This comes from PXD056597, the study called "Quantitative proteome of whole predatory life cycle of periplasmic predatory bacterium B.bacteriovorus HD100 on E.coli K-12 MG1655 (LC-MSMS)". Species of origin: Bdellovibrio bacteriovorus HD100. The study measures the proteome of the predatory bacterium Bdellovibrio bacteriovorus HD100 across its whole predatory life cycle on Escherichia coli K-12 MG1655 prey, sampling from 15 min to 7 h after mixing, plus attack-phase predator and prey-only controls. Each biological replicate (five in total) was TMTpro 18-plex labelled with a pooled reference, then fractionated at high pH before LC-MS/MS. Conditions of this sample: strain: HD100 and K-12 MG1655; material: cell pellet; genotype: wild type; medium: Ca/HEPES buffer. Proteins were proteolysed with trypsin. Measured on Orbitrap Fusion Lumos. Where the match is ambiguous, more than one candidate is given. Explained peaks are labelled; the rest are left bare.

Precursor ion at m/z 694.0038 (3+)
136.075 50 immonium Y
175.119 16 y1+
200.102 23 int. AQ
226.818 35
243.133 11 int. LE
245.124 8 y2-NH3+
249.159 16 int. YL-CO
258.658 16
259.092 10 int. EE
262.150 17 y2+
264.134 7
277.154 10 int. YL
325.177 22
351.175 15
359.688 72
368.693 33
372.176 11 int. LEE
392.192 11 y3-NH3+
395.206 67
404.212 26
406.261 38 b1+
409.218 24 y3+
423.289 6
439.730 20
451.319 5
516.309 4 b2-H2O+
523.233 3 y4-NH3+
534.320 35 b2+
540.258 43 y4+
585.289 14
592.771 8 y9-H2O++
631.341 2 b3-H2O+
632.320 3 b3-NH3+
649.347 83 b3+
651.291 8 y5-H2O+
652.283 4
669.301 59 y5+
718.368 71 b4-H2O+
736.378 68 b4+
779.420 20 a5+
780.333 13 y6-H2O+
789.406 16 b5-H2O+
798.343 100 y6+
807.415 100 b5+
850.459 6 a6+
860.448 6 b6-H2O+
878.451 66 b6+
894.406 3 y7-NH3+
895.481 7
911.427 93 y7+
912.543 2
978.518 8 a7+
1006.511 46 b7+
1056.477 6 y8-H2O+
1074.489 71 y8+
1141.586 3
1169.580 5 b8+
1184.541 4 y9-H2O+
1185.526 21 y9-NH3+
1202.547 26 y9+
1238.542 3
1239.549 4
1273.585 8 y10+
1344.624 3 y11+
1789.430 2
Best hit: [+304.2071]-TQDSAAQYLEEMFSR
Reliability: 0.99
Modified residues: a TMTpro tag on the N-terminus | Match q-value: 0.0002 | Neutral mass: 2078.990 Da